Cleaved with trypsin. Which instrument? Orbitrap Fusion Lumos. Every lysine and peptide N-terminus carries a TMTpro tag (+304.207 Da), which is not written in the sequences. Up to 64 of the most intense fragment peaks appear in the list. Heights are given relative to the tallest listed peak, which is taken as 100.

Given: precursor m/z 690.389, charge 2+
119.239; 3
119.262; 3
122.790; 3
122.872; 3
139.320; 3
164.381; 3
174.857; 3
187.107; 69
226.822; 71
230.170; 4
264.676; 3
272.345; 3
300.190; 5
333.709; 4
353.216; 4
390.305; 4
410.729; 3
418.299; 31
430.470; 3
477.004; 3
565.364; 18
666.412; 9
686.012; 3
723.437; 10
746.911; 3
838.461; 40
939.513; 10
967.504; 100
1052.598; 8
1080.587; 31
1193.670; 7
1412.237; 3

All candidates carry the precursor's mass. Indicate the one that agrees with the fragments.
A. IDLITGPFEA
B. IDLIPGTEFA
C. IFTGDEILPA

C
Matched b and y ions by option: 1 for A, 1 for B and 10 for C.

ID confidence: very strong
Interpreted peaks: y2 = 187.107, y3 = 300.190, a1 = 390.305, b1 = 418.299, b2 = 565.364, b3 = 666.412, b4 = 723.437, b5 = 838.461, a6 = 939.513, b6 = 967.504, a7 = 1052.598, b7 = 1080.587, b8 = 1193.670